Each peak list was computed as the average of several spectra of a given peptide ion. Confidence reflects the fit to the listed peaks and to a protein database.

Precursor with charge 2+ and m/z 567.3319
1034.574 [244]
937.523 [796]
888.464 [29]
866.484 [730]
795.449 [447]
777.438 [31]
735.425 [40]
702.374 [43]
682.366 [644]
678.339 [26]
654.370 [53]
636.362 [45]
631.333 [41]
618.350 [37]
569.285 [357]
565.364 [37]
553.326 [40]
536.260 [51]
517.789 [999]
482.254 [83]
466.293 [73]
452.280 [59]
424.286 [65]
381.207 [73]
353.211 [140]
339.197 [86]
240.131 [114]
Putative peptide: VPAAILSTYAK
Confidence in the match: 99%
Also possible: -
Chemical formula: C53H88N12O15; Calculated monoisotopic mass: 1132.6492 Da; Bonds covered: 8 of 10
Interpreted peaks: 381.207 -> y3 | 482.254 -> y4 | 569.285 -> y5 | 682.366 -> y6 | 795.449 -> y7 | 866.484 -> y8 | 937.523 -> y9 | 1034.574 -> y10 | 517.789 -> y10++ | 339.197 -> b4 | 452.280 -> b5 | 565.364 -> b6 | 777.438 -> y7-H2O | 735.425 -> b8-H2O | 424.286 -> a5 | 240.131 -> internal PAA | 353.211 -> internal PAAI | 466.293 -> internal PAAIL | 553.326 -> internal PAAILS

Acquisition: organism=Zea mays. These are CID spectra.